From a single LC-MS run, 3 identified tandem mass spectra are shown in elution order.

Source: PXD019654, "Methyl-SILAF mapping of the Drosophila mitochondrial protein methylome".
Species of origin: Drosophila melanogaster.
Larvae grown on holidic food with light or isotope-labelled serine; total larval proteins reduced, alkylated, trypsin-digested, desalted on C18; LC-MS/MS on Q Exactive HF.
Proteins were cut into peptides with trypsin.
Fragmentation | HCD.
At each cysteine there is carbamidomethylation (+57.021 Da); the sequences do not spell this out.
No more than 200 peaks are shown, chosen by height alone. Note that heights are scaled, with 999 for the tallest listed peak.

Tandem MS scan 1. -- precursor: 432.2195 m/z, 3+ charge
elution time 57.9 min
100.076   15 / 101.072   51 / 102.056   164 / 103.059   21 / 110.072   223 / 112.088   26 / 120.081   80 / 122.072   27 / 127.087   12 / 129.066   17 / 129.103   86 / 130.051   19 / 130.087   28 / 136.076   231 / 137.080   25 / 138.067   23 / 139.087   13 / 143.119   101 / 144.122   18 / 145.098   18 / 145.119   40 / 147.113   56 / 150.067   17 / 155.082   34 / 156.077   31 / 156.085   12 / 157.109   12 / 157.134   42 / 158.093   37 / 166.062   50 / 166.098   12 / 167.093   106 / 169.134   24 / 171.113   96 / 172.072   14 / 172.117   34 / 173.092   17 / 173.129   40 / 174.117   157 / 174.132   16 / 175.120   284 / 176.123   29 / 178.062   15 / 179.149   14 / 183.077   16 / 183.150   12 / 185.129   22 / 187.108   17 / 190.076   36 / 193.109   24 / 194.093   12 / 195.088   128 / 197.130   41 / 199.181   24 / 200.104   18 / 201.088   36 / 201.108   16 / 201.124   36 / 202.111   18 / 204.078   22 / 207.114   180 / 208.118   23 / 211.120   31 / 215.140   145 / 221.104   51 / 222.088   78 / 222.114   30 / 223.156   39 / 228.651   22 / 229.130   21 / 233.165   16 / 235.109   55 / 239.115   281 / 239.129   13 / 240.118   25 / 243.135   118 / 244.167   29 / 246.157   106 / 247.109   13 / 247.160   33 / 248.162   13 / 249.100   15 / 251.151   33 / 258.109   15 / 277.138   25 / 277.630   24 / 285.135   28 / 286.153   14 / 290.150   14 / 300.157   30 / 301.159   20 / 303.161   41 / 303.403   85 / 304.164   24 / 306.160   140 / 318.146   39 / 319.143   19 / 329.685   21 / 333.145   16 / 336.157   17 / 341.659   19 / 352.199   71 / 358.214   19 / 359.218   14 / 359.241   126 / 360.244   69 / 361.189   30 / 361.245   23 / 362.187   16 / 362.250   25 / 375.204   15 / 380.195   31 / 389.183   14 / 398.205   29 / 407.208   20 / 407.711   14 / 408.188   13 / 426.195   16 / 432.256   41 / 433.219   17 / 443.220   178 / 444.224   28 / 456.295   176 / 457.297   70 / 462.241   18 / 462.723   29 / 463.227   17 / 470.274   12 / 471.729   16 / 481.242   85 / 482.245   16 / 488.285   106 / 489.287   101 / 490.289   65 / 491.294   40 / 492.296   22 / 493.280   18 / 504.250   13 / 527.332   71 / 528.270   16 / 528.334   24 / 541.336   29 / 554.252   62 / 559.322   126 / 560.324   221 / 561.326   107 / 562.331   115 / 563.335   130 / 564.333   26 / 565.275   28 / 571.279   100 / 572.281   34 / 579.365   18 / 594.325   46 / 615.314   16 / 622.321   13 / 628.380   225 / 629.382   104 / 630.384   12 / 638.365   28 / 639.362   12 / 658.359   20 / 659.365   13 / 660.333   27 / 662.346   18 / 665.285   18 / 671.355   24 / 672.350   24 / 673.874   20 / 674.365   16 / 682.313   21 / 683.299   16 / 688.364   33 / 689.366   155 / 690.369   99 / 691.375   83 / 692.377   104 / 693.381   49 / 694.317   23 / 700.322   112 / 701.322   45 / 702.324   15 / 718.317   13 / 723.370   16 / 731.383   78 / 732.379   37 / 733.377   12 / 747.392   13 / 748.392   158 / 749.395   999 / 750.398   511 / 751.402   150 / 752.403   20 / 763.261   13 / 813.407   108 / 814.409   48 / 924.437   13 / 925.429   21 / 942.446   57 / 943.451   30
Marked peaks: 101.072 -> immonium Q | 102.056 -> immonium E | 103.059 -> immonium E M+1 | 110.072 -> immonium H | 112.088 -> immonium R-NH3 | 157.109 -> y1-H2O | 158.093 -> y1-NH3 | 175.120 -> y1 | 176.123 -> y1 M+1 | 211.120 -> a2 | 221.104 -> b2-H2O | 222.114 -> y3^2+ | 239.115 -> b2 | 240.118 -> b2 M+1 | 277.630 -> y4-NH3^2+ | 306.160 -> y2 | 341.659 -> y5-H2O^2+ | 352.199 -> b3 | 362.187 -> b6^2+ | 380.195 -> internal HIE | 398.205 -> y6-H2O^2+ | 407.208 -> y6^2+ | 407.711 -> y6^2+ M+1 | 426.195 -> y3-NH3 | 443.220 -> y3 | 444.224 -> y3 M+1 | 462.723 -> y7-H2O^2+ | 463.227 -> y7-H2O^2+ M+1 | 471.729 -> y7^2+ | 481.242 -> b4 | 482.245 -> b4 M+1 | 493.280 -> internal HIEI | 528.270 -> y8^2+ | 554.252 -> y4-NH3 | 571.279 -> y4 | 572.281 -> y4 M+1 | 594.325 -> b5 | 682.313 -> y5-H2O | 683.299 -> y5-NH3 | 700.322 -> y5 | 701.322 -> y5 M+1 | 702.324 -> y5 M+2 | 723.370 -> b6 | 813.407 -> y6 | 814.409 -> y6 M+1 | 924.437 -> y7-H2O | 925.429 -> y7-NH3 | 942.446 -> y7 | 943.451 -> y7 M+1
Proposed sequence: THIEIEQHMR selected as M+1 [near certain]

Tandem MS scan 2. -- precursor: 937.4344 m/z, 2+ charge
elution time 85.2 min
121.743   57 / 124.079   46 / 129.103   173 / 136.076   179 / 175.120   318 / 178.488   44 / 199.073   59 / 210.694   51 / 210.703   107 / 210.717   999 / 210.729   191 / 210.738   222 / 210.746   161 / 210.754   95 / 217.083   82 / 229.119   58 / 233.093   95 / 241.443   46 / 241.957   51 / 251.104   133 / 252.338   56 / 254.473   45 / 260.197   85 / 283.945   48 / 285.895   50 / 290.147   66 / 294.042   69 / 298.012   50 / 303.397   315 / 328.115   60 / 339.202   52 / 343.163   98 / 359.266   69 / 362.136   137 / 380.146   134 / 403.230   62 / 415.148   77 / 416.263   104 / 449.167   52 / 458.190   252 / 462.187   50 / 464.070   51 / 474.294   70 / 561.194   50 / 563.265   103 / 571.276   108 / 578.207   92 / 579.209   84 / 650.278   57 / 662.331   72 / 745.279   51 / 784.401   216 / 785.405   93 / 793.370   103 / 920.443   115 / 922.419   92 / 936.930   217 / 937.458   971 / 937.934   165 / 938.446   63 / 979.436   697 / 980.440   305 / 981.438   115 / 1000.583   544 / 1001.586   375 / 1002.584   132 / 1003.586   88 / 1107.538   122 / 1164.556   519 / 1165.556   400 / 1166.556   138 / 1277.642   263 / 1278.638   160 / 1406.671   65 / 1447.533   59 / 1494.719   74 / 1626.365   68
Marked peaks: 136.076 -> immonium Y | 175.120 -> y1 | 233.093 -> b2-H2O | 251.104 -> b2 | 290.147 -> y2 | 362.136 -> b3-H2O | 380.146 -> b3 | 403.230 -> y3 | 449.167 -> b4-H2O | 563.265 -> y4 | 578.207 -> b5-H2O | 579.209 -> b5-H2O M+1 | 662.331 -> y5 | 793.370 -> y6 | 922.419 -> y7 | 936.930 -> prec^2+ | 979.436 -> y8 | 980.440 -> y8 M+1 | 981.438 -> y8 M+2 | 1107.538 -> y9 | 1164.556 -> y10 | 1165.556 -> y10 M+1 | 1166.556 -> y10 M+2 | 1277.642 -> y11 | 1278.638 -> y11 M+1 | 1406.671 -> y12
Proposed sequence: YSESELGKGEMVCIDR selected as M+1 [near certain]

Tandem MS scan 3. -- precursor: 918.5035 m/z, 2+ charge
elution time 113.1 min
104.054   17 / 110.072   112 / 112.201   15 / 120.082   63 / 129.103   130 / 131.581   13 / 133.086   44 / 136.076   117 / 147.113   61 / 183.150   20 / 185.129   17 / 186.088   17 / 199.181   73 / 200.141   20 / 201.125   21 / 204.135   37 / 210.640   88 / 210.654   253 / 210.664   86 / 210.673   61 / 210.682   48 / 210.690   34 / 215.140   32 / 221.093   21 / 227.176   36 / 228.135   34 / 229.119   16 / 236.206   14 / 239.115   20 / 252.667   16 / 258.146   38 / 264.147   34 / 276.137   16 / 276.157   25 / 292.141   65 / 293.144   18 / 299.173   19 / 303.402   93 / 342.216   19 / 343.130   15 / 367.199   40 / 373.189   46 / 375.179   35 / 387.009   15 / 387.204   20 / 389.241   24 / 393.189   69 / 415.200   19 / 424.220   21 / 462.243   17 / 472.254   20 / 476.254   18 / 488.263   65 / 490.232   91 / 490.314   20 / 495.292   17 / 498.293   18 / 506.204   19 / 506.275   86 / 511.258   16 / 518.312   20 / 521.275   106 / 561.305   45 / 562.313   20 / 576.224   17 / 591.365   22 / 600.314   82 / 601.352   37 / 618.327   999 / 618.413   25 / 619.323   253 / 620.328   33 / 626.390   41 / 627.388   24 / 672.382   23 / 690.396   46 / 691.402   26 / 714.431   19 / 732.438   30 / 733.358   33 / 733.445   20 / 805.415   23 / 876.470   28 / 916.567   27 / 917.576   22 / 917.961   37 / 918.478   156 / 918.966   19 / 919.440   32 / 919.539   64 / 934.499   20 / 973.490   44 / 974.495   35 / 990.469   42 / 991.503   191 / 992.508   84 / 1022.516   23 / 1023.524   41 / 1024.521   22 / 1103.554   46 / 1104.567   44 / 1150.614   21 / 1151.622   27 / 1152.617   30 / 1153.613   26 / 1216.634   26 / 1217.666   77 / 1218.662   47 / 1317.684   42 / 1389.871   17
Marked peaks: 110.072 -> immonium H | 129.103 -> y1-H2O | 136.076 -> immonium Y | 147.113 -> y1 | 185.129 -> internal IA | 199.181 -> a2 | 204.135 -> y2 | 215.140 -> internal TI | 221.093 -> internal GY | 227.176 -> b2 | 239.115 -> internal HT | 292.141 -> internal PGH | 293.144 -> internal PGH M+1 | 367.199 -> y3 | 393.189 -> internal PGHT | 415.200 -> internal PPGY | 424.220 -> y4 | 490.314 -> a5 | 506.275 -> internal PGHTI | 518.312 -> b5 | 521.275 -> y5 | 600.314 -> y11-NH3^2+ | 601.352 -> b6-H2O | 618.327 -> y6 | 714.431 -> b7-H2O | 732.438 -> b7 | 733.358 -> y7 | 733.445 -> b7 M+1 | 916.567 -> b9 | 917.576 -> b9 M+1 | 990.469 -> y9 | 1103.554 -> y10 | 1216.634 -> y11 | 1217.666 -> b11 | 1218.662 -> b11 M+1 | 1317.684 -> y12
Proposed sequence: LLPGHTIIAWDPPGYGK selected as M+1 [near certain]